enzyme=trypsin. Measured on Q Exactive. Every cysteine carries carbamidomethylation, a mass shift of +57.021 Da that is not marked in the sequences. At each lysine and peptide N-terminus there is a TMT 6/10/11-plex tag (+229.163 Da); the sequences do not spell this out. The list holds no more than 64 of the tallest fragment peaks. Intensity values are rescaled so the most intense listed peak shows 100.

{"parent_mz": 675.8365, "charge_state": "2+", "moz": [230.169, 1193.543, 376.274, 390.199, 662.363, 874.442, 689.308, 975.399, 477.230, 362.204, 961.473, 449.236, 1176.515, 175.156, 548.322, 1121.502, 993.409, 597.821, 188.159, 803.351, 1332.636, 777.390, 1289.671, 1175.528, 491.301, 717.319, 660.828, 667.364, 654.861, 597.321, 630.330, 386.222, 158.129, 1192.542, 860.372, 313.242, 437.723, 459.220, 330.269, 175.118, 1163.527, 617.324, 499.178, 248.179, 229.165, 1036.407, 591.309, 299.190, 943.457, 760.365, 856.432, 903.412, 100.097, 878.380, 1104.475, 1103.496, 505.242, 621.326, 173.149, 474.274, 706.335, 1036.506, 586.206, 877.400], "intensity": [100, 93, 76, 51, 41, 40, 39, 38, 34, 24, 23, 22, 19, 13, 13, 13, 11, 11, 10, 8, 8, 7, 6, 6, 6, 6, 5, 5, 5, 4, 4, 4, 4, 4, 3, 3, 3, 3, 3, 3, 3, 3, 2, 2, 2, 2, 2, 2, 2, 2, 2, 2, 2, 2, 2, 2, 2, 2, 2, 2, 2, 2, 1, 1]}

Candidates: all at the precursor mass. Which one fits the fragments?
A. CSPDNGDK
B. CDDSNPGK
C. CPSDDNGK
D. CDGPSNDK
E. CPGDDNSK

Option A. Matched fragment ions of the b and y series: 14 for A, 4 for B, 7 for C, 6 for D and 4 for E.

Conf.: 0.99
Identified fragments:
mz,ion
230.169,intact tag
376.274,y1
390.199,b1
662.363,y4
874.442,y6
689.308,b4
975.399,b7
477.230,b2
362.204,a1
961.473,y7
449.236,a2
548.322,y3
803.351,b5
777.390,y5
491.301,y2
860.372,b6
437.723,y6^2
459.220,b2-H2O
499.178,internal PDNGD
943.457,y7-H2O
760.365,y5-NH3
856.432,y6-H2O
474.274,y2-NH3